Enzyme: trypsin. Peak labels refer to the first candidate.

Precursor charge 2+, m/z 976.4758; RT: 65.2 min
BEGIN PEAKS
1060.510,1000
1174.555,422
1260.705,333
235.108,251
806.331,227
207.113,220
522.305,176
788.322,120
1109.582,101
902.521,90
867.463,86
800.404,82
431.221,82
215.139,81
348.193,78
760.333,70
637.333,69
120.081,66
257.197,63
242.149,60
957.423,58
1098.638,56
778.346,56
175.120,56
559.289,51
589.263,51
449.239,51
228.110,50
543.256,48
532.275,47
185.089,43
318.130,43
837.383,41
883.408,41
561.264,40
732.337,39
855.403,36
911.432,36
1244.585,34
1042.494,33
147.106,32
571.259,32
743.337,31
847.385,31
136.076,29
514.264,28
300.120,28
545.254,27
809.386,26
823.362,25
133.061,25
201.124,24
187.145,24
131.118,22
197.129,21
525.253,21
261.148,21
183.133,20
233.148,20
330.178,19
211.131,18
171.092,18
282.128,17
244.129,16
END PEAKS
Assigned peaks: 1060.510: y8 | 1174.555: y9 | 235.108: b2 | 207.113: a2 | 522.305: y4 | 800.404: y6 | 215.139: internal-IT | 348.193: b3 | 637.333: y5 | 120.081: immonium F | 175.120: y1 | 449.239: b4 | 532.275: b5-H2O | 318.130: internal-TTD | 1042.494: y8-H2O | 136.076: immonium Y | 300.120: internal-TTD-H2O | 187.145: internal-IT-CO | 197.129: internal-IT-H2O | 330.178: b3-H2O
Best match: SFITTDLNPYYDSFIR
Chance of being right: 99%
Mods: none
Precursor error: +0.4 ppm
Explained intensity: 54%
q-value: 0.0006
Stretches of unproven order: S1-F2, T5-L7, P9-Y10, S13-I15